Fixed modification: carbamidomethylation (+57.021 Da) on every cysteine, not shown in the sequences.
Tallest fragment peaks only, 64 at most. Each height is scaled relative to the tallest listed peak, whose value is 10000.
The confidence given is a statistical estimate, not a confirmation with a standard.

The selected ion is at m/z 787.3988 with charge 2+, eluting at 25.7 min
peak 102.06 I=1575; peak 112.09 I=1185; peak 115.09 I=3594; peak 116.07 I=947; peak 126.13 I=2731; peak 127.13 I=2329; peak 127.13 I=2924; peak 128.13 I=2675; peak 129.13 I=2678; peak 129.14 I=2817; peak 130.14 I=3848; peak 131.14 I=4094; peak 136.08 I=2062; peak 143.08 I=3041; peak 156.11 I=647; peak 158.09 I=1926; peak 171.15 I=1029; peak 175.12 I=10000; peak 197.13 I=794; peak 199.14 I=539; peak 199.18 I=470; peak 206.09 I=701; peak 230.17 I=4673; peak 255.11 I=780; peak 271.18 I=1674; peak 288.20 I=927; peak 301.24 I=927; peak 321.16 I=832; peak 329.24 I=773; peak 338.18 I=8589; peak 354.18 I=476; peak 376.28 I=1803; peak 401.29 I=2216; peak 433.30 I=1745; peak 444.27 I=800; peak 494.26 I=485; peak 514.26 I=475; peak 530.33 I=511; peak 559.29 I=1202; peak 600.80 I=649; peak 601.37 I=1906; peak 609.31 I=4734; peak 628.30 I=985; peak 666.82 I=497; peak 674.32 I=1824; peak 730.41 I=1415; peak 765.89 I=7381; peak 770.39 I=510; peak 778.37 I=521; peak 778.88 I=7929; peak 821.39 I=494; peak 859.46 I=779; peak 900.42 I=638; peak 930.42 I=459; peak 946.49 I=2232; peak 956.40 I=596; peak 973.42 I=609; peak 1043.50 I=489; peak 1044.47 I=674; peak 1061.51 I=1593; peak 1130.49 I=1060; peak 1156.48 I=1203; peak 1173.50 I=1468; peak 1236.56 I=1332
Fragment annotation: 175.12 [y1 +R], 288.20 [y2 +I], 401.29 [y3 +I], 530.33 [y4 +E], 601.37 [y5 +A], 730.41 [y6 +E], 859.46 [y7 +E], 946.49 [y8 +S], 1061.51 [y9 +D], 609.31 [y10(2+) +R], 666.82 [y11(2+) +D], 143.08 [b1 +(+43.01)-V], 628.30 [b5], 973.42 [b8 +SEE], 1173.50 [b10 +AE], 158.09 [y1-NH3], 271.18 [y2-NH3], 1043.50 [y9-H2O], 600.80 [y10-NH3(2+)], 956.40 [b8-NH3], 1156.48 [b10-NH3], 115.09 [a1], 778.88 [p-NH3(2+)], 102.06 [E immonium], 112.09 [R-NH3 immonium]
First choice: (+43.01)-VVDRDSEEAEIIR
ID confidence: 99%
Not ruled out: none close
Formula: C64H108N20O26
Matched intensity: 44%
Bond coverage: 12 of 12
Protein match: Poly [ADP-ribose] polymerase 1 (PARP1, P09874)
Location: 803-815
Neutral mass: 1572.783 Da

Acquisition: Taxon: Homo sapiens. Sample conditions: strain: U1810; material: lung cancer cell line cells; time: 32 h after transfection; method: TMT-10plex, HiRIEF, Q Exactive. The peptides result from digestion with trypsin. Note that fragmentation was by HCD.